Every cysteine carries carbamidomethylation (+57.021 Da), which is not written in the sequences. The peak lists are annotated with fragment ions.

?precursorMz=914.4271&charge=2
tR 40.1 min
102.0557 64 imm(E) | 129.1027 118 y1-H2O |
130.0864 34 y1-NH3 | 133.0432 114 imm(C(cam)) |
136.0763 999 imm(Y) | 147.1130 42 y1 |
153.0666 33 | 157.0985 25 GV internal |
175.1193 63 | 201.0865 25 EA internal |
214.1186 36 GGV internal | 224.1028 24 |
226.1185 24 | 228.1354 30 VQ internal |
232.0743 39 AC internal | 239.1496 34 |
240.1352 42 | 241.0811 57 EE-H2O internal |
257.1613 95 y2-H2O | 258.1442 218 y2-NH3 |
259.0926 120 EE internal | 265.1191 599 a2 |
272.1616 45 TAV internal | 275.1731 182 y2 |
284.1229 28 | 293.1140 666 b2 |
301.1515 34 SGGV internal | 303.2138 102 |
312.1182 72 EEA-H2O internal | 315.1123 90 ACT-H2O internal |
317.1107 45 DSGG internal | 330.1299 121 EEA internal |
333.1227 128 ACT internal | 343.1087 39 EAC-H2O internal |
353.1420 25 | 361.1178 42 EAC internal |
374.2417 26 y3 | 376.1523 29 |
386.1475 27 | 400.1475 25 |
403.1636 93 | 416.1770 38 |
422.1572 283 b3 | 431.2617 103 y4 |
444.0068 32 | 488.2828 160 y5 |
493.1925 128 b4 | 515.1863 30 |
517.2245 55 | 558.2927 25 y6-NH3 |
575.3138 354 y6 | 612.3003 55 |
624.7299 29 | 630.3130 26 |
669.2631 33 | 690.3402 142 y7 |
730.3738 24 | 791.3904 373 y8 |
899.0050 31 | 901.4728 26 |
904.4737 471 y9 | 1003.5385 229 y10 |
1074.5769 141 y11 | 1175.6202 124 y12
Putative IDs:
1. YEEACTAVLTDSGGVQK - 0.99
Elemental formula: C76H122N20O30S; Share of listed intensity explained: 88%; Residues whose order the peaks leave open: Y1-E2

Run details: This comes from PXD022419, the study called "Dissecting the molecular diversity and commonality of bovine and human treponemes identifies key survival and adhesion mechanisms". Conditions of this sample: material: cell pellet. Protein digestion was performed with trypsin. Instrument used: Q Exactive.